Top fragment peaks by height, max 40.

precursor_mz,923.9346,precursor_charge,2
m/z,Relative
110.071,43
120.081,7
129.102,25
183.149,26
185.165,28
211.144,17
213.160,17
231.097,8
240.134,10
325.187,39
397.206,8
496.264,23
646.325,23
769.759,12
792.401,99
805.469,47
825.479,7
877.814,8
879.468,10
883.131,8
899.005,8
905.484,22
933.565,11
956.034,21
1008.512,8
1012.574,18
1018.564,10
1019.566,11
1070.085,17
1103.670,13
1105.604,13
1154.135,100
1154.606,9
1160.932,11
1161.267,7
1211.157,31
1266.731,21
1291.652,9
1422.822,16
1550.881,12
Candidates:
- [Gln->pyro-Glu]-QLESDPWESINDRFK: weak, 60%
Fragment annotation:
  120.08 imm. F
  129.10 y1-H2O
  646.33 y10++
  879.47 y7
  1008.51 y8
  1291.65 y10

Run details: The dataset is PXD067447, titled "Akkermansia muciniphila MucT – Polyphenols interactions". Organism: Akkermansia muciniphila ATCC BAA-835. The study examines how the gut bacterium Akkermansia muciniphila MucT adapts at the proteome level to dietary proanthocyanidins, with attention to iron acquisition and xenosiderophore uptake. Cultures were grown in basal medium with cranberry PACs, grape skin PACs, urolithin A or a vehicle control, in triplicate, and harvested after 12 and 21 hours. Recorded for this sample: strain: MucT (ATCC BAA-835); material: cells; medium: basal medium; treatment: vehicle control; time: 12 h. Proteins were digested with trypsin. Spectra from Orbitrap Exploris 480, fragmentation method HCD.